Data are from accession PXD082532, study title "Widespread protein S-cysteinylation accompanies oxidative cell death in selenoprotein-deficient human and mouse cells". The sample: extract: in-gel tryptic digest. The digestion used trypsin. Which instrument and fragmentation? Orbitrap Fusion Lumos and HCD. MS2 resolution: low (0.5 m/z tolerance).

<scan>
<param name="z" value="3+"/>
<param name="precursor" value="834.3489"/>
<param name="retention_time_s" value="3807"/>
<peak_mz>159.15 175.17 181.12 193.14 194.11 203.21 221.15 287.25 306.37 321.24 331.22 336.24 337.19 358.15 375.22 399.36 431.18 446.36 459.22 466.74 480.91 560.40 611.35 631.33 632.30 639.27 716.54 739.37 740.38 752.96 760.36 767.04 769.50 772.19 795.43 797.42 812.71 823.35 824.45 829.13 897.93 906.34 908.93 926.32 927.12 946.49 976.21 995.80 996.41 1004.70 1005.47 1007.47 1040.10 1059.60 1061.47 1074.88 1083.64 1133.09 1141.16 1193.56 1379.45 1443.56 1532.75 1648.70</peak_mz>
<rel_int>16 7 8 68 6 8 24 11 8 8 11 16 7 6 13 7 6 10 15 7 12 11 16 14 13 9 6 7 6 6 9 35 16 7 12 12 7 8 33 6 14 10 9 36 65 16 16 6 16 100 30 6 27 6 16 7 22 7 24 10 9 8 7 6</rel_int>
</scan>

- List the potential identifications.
  GYDSAGVGFDGGNDKDWEANAC(nem)K
Reliability: confident, 99%

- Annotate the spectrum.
  * 159.15 = immonium W
* 193.14 = a2
* 203.21 = b2-H2O
* 221.15 = b2
* 336.24 = b3
* 358.15 = y2-NH3
* 375.22 = y2
* 446.36 = y3
* 560.40 = y4
* 631.33 = y5
* 760.36 = y6
* 767.04 = y13++
* 769.50 = b16-H2O++
* 824.45 = y14++
* 897.93 = y15++
* 926.32 = y16++
* 946.49 = y7
* 976.21 = y17++
* 1004.70 = y18++
* 1040.10 = y19++
* 1061.47 = y8
* 1083.64 = y20++
* 1141.16 = y21++
* 1532.75 = y13

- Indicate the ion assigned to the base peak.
  For m/z 1004.70, the assignment is y18++: the last 18 residues (GVGFDGGNDKDWEANACK), charge 2+.

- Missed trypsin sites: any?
  1, located after K15.

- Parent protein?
  Glutamine--fructose-6-phosphate aminotransferase [isomerizing] 1 (GFPT1, Q06210, Homo sapiens), residues 34 to 56.

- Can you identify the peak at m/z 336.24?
  m/z 336.24 = b3; the first 3 residues (GYD), charge 1+.